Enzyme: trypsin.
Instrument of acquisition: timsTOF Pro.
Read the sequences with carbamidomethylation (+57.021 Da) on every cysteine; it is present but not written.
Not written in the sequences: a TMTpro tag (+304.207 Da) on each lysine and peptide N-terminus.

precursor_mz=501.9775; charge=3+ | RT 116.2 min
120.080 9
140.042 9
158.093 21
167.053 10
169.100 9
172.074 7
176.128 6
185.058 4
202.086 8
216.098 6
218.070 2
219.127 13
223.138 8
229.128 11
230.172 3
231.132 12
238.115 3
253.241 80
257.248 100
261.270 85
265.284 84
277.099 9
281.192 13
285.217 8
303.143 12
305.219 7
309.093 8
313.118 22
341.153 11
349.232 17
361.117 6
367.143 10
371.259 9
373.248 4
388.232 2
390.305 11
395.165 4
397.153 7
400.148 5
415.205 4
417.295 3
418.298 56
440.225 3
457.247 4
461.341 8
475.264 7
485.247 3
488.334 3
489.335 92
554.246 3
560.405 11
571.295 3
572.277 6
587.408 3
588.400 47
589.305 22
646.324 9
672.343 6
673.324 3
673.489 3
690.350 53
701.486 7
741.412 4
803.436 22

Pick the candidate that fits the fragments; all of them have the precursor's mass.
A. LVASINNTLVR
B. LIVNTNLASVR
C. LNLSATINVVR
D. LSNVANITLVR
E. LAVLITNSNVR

The answer is E, LAVLITNSNVR.

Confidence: 0.99
What each peak is: 489.335 b2; 418.298 b1; 690.350 y6; 588.400 b3; 589.305 y5; 803.436 y7; 158.093 y1-NH3; 390.305 a1; 229.128 y4-H2O(2+); 560.405 a3; 461.341 a2; 701.486 b4; 475.264 y4; 572.277 y5-NH3; 672.343 y6-H2O; 457.247 y4-H2O; 673.324 y6-NH3; 571.295 y5-H2O; 673.489 a4; 388.232 y3